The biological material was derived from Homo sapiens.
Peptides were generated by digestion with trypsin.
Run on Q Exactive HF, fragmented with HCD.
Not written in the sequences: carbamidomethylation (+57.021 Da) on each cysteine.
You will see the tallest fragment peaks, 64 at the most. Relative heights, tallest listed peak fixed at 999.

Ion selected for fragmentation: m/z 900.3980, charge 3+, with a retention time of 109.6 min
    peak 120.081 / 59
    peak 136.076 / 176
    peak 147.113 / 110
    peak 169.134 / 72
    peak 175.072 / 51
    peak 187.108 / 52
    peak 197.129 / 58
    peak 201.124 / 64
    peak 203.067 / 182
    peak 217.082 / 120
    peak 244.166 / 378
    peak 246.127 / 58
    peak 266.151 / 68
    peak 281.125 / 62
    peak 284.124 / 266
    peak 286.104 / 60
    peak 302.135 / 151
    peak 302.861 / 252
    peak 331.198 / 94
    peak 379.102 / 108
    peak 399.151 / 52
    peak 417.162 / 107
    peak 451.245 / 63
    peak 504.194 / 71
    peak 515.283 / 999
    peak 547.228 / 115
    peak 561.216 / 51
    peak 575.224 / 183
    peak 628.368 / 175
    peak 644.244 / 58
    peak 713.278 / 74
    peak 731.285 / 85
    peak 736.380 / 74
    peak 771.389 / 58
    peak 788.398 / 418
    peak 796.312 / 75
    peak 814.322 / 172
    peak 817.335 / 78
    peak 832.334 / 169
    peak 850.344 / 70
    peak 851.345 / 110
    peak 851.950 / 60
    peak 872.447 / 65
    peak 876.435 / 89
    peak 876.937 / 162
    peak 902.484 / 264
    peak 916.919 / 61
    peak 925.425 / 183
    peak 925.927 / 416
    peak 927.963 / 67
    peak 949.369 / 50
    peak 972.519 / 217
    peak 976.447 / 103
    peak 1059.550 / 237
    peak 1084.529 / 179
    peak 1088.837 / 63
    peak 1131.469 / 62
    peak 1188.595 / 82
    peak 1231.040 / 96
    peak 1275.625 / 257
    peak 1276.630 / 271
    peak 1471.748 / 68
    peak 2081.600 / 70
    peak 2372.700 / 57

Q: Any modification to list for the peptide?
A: Yes. What should be reported: phosphorylation on S12.

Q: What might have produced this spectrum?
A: DSVDSGSTTPNS[Phospho]PVSESALCIPSSPK, probability 0.99

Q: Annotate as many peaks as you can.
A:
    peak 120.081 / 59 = unassigned
    peak 136.076 / 176 = unassigned
    peak 147.113 / 110 = y1
    peak 169.134 / 72 = int. PV-CO
    peak 175.072 / 51 = a2
    peak 187.108 / 52 = int. SV
    peak 197.129 / 58 = int. PV
    peak 201.124 / 64 = unassigned
    peak 203.067 / 182 = b2
    peak 217.082 / 120 = int. SE
    peak 244.166 / 378 = y2
    peak 246.127 / 58 = unassigned
    peak 266.151 / 68 = unassigned
    peak 281.125 / 62 = unassigned
    peak 284.124 / 266 = b3-H2O
    peak 286.104 / 60 = unassigned
    peak 302.135 / 151 = b3
    peak 302.861 / 252 = unassigned
    peak 331.198 / 94 = y3
    peak 379.102 / 108 = int. PNS[Phospho]
    peak 399.151 / 52 = b4-H2O
    peak 417.162 / 107 = b4
    peak 451.245 / 63 = y8^2
    peak 504.194 / 71 = b5
    peak 515.283 / 999 = y5
    peak 547.228 / 115 = unassigned
    peak 561.216 / 51 = b6
    peak 575.224 / 183 = int. PNS[Phospho]PV
    peak 628.368 / 175 = y6
    peak 644.244 / 58 = unassigned
    peak 713.278 / 74 = unassigned
    peak 731.285 / 85 = b8-H2O
    peak 736.380 / 74 = y14^2
    peak 771.389 / 58 = unassigned
    peak 788.398 / 418 = y7
    peak 796.312 / 75 = unassigned
    peak 814.322 / 172 = unassigned
    peak 817.335 / 78 = unassigned
    peak 832.334 / 169 = b9-H2O
    peak 850.344 / 70 = b9
    peak 851.345 / 110 = unassigned
    peak 851.950 / 60 = unassigned
    peak 872.447 / 65 = unassigned
    peak 876.435 / 89 = y17-H3PO4^2
    peak 876.937 / 162 = y17-H3PO4^2+i
    peak 902.484 / 264 = unassigned
    peak 916.919 / 61 = y17-NH3^2
    peak 925.425 / 183 = y17^2
    peak 925.927 / 416 = unassigned
    peak 927.963 / 67 = unassigned
    peak 949.369 / 50 = unassigned
    peak 972.519 / 217 = y9
    peak 976.447 / 103 = unassigned
    peak 1059.550 / 237 = y10
    peak 1084.529 / 179 = unassigned
    peak 1088.837 / 63 = unassigned
    peak 1131.469 / 62 = unassigned
    peak 1188.595 / 82 = y11
    peak 1231.040 / 96 = unassigned
    peak 1275.625 / 257 = y12
    peak 1276.630 / 271 = y12+i
    peak 1471.748 / 68 = y14
    peak 2081.600 / 70 = unassigned
    peak 2372.700 / 57 = unassigned

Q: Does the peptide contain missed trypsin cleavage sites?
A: No.

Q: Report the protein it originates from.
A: Metabotropic glutamate receptor 5 (GRM5, P41594), residues 1171 to 1196.